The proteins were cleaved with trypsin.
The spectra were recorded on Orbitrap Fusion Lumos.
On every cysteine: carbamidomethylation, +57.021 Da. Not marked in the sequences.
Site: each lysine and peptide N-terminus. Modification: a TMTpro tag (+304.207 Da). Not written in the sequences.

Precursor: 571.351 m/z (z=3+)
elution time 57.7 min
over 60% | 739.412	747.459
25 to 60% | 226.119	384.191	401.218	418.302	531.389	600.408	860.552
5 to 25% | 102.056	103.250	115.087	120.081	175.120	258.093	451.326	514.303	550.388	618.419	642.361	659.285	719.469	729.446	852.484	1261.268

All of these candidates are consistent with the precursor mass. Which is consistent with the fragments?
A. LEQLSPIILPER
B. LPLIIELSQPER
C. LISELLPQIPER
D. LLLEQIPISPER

C: LISELLPQIPER. Match counts for b and y ions: 4 for A, 3 for B, 10 for C and 4 for D.

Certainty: very high, 99%
Peaks accounted for: 102.056 -> imm E, 175.120 -> y1+, 226.119 -> int PQ, 384.191 -> y3-NH3+, 401.218 -> y3+, 418.302 -> b1+, 514.303 -> y4+, 531.389 -> b2+, 600.408 -> b3-H2O+, 618.419 -> b3+, 642.361 -> y5+, 719.469 -> a4+, 729.446 -> b4-H2O+, 739.412 -> y6+, 747.459 -> b4+, 860.552 -> b5+